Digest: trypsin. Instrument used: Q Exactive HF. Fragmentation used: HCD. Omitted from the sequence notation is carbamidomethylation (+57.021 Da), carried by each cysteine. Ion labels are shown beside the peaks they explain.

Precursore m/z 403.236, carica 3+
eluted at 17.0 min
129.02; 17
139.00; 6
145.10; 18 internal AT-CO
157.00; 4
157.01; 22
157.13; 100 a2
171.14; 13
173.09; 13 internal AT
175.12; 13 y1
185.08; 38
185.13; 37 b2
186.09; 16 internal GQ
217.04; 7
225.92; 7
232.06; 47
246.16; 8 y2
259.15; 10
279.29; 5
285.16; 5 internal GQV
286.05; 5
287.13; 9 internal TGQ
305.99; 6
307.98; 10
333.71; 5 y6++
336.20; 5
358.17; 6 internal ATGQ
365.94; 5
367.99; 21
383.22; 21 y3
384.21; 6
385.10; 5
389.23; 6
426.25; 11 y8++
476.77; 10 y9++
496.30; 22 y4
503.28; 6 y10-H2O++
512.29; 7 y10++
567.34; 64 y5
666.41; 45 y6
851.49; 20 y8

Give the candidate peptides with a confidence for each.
{"ALATGQVAIHAR": "99%"}

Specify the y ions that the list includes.
y1, y2, y3, y4, y5, y6, y8, y9 and y10.

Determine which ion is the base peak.
m/z: 157.13 | Ion: a2 | Description: the first 2 residues (AL), charge 1+, minus CO

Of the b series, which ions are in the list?
b2.

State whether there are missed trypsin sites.
Count: 0.